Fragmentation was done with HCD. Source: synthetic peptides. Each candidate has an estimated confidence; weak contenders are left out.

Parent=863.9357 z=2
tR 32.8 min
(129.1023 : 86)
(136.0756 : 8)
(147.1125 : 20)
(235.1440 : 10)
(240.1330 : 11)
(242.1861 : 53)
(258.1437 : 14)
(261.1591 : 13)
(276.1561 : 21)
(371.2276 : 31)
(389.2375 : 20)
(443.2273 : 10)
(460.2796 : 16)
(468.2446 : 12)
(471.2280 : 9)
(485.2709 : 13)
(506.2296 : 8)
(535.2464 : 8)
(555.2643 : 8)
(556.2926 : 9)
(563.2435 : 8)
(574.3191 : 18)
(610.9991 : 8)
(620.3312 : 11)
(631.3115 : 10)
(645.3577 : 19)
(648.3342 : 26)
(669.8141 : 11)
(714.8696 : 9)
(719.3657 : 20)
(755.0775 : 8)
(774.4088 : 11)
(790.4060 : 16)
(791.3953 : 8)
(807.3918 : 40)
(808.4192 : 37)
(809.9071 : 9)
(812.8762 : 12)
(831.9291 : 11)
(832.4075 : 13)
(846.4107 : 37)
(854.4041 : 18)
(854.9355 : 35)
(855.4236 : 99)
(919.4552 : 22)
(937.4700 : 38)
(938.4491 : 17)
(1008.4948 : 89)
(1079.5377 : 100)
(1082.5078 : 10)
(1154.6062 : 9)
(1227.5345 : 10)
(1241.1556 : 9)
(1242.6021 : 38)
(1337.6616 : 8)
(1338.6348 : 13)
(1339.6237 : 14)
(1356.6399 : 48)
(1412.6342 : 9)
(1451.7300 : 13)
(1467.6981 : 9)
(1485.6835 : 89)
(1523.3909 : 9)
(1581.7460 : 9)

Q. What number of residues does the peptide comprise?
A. 15 residues long.

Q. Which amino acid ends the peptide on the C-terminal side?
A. Lysine (K)

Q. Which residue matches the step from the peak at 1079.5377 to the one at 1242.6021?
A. The residue matching the gap of 163.0644 is tyrosine (Y), residue mass 163.0633.

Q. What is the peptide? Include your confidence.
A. LKENYAAEYANALEK, very high

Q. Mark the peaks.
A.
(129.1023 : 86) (y1-18)
(136.0756 : 8) (Y immonium)
(147.1125 : 20) (y1)
(235.1440 : 10) (?)
(240.1330 : 11) (?)
(242.1861 : 53) (b2)
(258.1437 : 14) (y2-18)
(261.1591 : 13) (?)
(276.1561 : 21) (y2)
(371.2276 : 31) (b3)
(389.2375 : 20) (y3)
(443.2273 : 10) (?)
(460.2796 : 16) (y4)
(468.2446 : 12) (b4-17)
(471.2280 : 9) (?)
(485.2709 : 13) (b4)
(506.2296 : 8) (?)
(535.2464 : 8) (int. KENY)
(555.2643 : 8) (?)
(556.2926 : 9) (?)
(563.2435 : 8) (?)
(574.3191 : 18) (y5)
(610.9991 : 8) (?)
(620.3312 : 11) (?)
(631.3115 : 10) (b5-17)
(645.3577 : 19) (y6)
(648.3342 : 26) (b5)
(669.8141 : 11) (b12^2)
(714.8696 : 9) (?)
(719.3657 : 20) (b6)
(755.0775 : 8) (?)
(774.4088 : 11) (?)
(790.4060 : 16) (b7)
(791.3953 : 8) (y7-17)
(807.3918 : 40) (y14^2)
(808.4192 : 37) (y7)
(809.9071 : 9) (?)
(812.8762 : 12) (?)
(831.9291 : 11) (?)
(832.4075 : 13) (?)
(846.4107 : 37) (?)
(854.4041 : 18) (?)
(854.9355 : 35) (prec-18^2)
(855.4236 : 99) (prec-17^2)
(919.4552 : 22) (b8)
(937.4700 : 38) (y8)
(938.4491 : 17) (?)
(1008.4948 : 89) (y9)
(1079.5377 : 100) (y10)
(1082.5078 : 10) (b9)
(1154.6062 : 9) (?)
(1227.5345 : 10) (?)
(1241.1556 : 9) (?)
(1242.6021 : 38) (y11)
(1337.6616 : 8) (?)
(1338.6348 : 13) (b12)
(1339.6237 : 14) (y12-17)
(1356.6399 : 48) (y12)
(1412.6342 : 9) (?)
(1451.7300 : 13) (b13)
(1467.6981 : 9) (y13-18)
(1485.6835 : 89) (y13)
(1523.3909 : 9) (?)
(1581.7460 : 9) (?)